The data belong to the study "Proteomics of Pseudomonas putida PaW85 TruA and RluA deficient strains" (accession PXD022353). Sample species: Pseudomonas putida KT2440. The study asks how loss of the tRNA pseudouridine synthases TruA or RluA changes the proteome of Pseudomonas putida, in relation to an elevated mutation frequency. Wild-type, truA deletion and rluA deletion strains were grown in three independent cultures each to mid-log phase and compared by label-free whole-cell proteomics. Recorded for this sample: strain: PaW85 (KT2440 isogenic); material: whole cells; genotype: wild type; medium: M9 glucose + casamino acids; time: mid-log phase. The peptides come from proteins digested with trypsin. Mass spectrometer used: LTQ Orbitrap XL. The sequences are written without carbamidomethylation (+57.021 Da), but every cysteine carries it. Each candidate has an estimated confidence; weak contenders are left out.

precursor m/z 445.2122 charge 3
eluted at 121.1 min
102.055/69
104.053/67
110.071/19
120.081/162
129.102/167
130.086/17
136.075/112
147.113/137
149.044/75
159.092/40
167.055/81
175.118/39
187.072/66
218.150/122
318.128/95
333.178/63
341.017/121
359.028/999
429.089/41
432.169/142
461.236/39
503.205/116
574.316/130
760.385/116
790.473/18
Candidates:
1. MWNAAGELQDAK 99%
PTMs: none | Error: +1.1 ppm | Intensity explained: 43% | Bond coverage: 9 of 11 | Protein: Isocitrate dehydrogenase [NADP] (idh, Q88FS1) | Position in protein: 364-375 | Protein's organism: Pseudomonas putida | Order taken from the database: M1-W2, G6-E7
Assigned peaks: imm. E = 102.055, imm. M = 104.053, y1-18 = 129.102, y1-17 = 130.086, y1 = 147.113, imm. W = 159.092, y2 = 218.150, b2 = 318.128, y3 = 333.178, b3 = 432.169, y4 = 461.236, b4 = 503.205, y5 = 574.316, y7 = 760.385